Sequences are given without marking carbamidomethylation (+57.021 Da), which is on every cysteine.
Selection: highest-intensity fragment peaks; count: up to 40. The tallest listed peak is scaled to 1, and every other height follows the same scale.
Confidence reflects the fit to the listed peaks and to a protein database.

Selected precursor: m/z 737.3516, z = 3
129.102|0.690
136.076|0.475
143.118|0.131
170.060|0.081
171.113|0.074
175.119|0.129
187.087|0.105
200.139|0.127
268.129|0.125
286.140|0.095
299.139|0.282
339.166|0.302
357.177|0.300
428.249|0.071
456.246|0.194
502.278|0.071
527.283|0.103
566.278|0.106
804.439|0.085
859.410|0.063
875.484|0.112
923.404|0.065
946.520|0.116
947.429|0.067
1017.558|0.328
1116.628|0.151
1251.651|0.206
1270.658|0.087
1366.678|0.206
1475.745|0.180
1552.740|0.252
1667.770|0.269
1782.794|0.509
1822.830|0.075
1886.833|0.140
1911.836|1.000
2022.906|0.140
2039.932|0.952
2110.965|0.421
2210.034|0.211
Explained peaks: 136.076 [imm(Y)]; 143.118 [a2]; 171.113 [b2]; 175.119 [y1]; 200.139 [internal AK]; 428.249 [b4]; 1251.651 [y9]; 1366.678 [y10]; 1552.740 [y12]; 1667.770 [y13]; 1782.794 [y14]; 1911.836 [y15]; 2022.906 [y16-NH3]; 2039.932 [y16]; 2110.965 [y17]; 2210.034 [parent]
Peptide call: VAKEDDADDIERELYICR, probability 99%
Modifications: only the fixed ones; Precursor mass error: +0.4 ppm; Matched intensity: 57%; Backbone bonds with an ion: 9 of 17; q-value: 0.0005; Protein: glutamate synthase (ferredoxin) (LOC100827937, I1GRK9); Protein positions: 224-241; Residues whose order the peaks leave open: A7-D8, I10-C17

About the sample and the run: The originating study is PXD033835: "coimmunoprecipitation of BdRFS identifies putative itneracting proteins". Sample organism: Brachypodium distachyon. Recorded for this sample: material: leaf; health: healthy; extract: co-immunoprecipitation eluate, in-gel trypsin digest. Digest: trypsin. Spectra were acquired on Q Exactive HF. Fragment m/z values are singly charged equivalents where a charge could be assigned, and as recorded otherwise.